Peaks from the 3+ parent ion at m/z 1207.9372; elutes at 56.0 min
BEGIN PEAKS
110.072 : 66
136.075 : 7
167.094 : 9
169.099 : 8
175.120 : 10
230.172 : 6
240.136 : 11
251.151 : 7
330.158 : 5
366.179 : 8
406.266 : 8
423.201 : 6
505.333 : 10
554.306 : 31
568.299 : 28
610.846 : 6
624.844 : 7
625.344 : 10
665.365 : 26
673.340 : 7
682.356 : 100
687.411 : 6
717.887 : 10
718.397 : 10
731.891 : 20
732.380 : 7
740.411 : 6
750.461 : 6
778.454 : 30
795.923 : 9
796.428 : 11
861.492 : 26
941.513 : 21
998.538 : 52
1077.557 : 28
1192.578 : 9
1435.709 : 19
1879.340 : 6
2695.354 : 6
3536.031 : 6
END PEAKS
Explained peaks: 175.120: y1; 861.492: y7; 1077.557: y9; 1192.578: y10; 1435.709: y12; 406.266: b1; 505.333: b2; 665.365: b3; 778.454: b4; 941.513: b5; 998.538: b6; 568.299: b7++; 624.844: b8++; 682.356: b9++; 731.891: b10++; 795.923: b11++; 169.099: int. PA; 240.136: int. PAA; 251.151: int. HL; 366.179: int. HLD; 423.201: int. GHLD; 110.072: imm(H); 136.075: imm(Y); 625.344: b8++ 13C; 796.428: b11++ 13C
Top hit: [TMTpro]-TVC[Carbamidomethyl]IYGHLDVQPAALEDGWDSEPFTLVER
Probability correct: 99%
Runners-up: none in contention
Mods: a TMTpro tag on the N-terminus and carbamidomethylation on C3
Monoisotopic mass: 3620.7782 Da
Precursor mass error: +3.2 ppm
Share of listed intensity explained: 81%
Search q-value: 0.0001
From protein: Cytosolic non-specific dipeptidase (Cndp2, Q9D1A2)
Position in protein: 93-121
Taxon: Mus musculus

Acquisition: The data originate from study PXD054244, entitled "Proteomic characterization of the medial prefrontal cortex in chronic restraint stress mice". The specimen is from Mus musculus. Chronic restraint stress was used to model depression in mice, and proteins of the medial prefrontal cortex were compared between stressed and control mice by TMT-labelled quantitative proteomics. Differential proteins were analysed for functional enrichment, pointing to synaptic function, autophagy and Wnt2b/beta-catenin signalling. Conditions of this sample: material: medial prefrontal cortex. Peptides were generated by digestion with trypsin. The mass spectrometer was Orbitrap Fusion Lumos.